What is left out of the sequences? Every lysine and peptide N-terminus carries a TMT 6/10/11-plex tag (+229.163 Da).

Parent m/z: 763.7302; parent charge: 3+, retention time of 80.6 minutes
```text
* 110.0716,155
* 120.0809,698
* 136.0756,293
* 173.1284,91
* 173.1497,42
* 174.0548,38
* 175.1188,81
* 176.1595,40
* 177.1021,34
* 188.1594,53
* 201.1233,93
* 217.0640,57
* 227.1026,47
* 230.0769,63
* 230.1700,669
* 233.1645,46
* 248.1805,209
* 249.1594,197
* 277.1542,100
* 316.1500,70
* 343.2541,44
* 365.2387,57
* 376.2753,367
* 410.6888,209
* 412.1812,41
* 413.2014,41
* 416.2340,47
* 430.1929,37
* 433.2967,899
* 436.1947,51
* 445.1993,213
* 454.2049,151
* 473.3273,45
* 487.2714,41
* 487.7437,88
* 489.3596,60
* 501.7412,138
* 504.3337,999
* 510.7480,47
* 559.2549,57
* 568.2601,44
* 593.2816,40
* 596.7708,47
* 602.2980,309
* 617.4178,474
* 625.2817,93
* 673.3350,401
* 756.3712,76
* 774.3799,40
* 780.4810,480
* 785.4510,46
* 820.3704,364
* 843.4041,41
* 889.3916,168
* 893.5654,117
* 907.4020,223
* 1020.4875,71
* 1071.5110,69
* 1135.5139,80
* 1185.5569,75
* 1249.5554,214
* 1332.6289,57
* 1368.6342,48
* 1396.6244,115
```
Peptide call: GEADAM[Oxidation]SLDGGFIYIAGK
How sure: very strong
Lower-ranked matches: none close
Molecular formula: C96[13C]8H163N21[15N]2O32S | Calculated mass: 2288.1764 Da | Mass error: -3.3 ppm
Peak identities: {"y3": 504.3337, "y2": 433.2967, "Imm-F": 120.0809, "tag ion": 230.1700, "y5": 780.4810, "y4": 617.4178, "b5": 673.3350, "y1": 376.2753, "b6": 820.3704, "b4": 602.2980, "Imm-Y": 136.0756, "b7": 907.4020, "b11": 1249.5554, "int(IY-CO)": 249.1594, "b7-H2O": 889.3916, "y6": 893.5654, "b12": 1396.6244, "int(IY)": 277.1542, "int(SL)": 201.1233, "int(SL-CO)": 173.1284, "b9": 1135.5139, "b6-CH4SO": 756.3712, "b11-CH4SO": 1185.5569, "b8": 1020.4875, "int(SLD)": 316.1500, "b9-CH4SO": 1071.5110, "int(DGG)": 230.0769, "b12-CH4SO": 1332.6289, "a12": 1368.6342, "b2": 416.2340, "b3": 487.2714, "b7-CH4SO": 843.4041}

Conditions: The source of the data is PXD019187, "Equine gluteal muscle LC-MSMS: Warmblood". This one is from Equus caballus. Experimental condition: strain: Warmblood; material: gluteus medius muscle; mixed groups: myofibrillar myopathy and control horses in one TMT10 set; extract: RIPA buffer protein extract, tryptic peptides. The peptides result from digestion with trypsin. Recorded on Q Exactive HF.